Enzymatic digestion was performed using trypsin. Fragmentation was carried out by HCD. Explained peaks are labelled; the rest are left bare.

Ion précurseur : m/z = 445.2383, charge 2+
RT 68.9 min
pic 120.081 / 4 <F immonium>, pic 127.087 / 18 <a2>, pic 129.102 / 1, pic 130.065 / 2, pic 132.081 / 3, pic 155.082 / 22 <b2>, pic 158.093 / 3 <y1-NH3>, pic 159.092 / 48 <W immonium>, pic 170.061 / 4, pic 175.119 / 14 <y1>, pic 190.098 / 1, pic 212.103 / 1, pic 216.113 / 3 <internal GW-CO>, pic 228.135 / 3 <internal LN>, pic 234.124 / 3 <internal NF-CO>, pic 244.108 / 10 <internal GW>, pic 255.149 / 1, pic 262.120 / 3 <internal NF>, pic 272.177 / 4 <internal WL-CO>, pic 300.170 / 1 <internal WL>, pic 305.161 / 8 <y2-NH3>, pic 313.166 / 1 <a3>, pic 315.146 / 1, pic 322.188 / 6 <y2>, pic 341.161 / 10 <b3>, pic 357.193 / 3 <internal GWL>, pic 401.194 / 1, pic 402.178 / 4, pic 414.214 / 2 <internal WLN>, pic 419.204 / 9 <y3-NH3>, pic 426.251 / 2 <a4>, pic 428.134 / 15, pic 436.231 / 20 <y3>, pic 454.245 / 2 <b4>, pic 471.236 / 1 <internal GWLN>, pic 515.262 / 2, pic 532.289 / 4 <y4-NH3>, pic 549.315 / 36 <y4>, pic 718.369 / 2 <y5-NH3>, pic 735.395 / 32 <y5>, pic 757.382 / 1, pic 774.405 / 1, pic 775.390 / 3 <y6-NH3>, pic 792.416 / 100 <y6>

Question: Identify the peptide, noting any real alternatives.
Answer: PGWLNFR
Probability correct: 99%

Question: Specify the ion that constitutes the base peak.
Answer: It is y6 at m/z 792.416: the last 6 residues (GWLNFR), charge 1+.